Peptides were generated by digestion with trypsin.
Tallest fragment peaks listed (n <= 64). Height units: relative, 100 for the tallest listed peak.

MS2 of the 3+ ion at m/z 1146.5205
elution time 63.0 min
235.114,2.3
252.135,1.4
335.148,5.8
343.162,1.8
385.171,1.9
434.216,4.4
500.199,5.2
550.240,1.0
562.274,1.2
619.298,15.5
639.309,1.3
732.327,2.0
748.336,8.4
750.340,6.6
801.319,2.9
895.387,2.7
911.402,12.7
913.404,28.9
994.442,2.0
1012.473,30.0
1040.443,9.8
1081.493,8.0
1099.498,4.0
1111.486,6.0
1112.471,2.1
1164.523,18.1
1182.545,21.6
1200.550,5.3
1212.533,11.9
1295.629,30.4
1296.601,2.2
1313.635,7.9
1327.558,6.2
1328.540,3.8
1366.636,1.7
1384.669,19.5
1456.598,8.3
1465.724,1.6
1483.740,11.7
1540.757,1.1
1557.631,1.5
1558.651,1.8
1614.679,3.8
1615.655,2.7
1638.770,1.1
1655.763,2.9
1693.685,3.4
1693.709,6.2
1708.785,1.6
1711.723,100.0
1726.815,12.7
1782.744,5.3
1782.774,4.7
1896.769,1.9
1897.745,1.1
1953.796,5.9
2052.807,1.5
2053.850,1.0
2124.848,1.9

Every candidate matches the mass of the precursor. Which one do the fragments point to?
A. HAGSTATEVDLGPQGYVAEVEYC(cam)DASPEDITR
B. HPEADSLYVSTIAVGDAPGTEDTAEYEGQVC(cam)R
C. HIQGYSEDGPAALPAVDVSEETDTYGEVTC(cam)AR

B fits best. Match counts for b and y ions: 0 for A, 26 for B and 0 for C.

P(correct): 99%
Peak annotations:
335.148	y2
434.216	y3
562.274	y4
619.298	y5
748.336	y6
911.402	y7
1040.443	y8
1111.486	y9
1212.533	y10
1327.558	y11
1456.598	y12
1557.631	y13
1614.679	y14
1711.723	y15
1782.774	y16
2053.850	y19
750.340	b7
913.404	b8
1012.473	b9
1099.498	b10
1200.550	b11
1313.635	b12
1384.669	b13
1483.740	b14
1540.757	b15
1726.815	b17
1693.709	y15-H2O
732.327	b7-H2O
895.387	b8-H2O
1081.493	b10-H2O
1182.545	b11-H2O
1295.629	b12-H2O
1465.724	b14-H2O
343.162	AVGD internal
385.171	PGTE internal
500.199	PEADS internal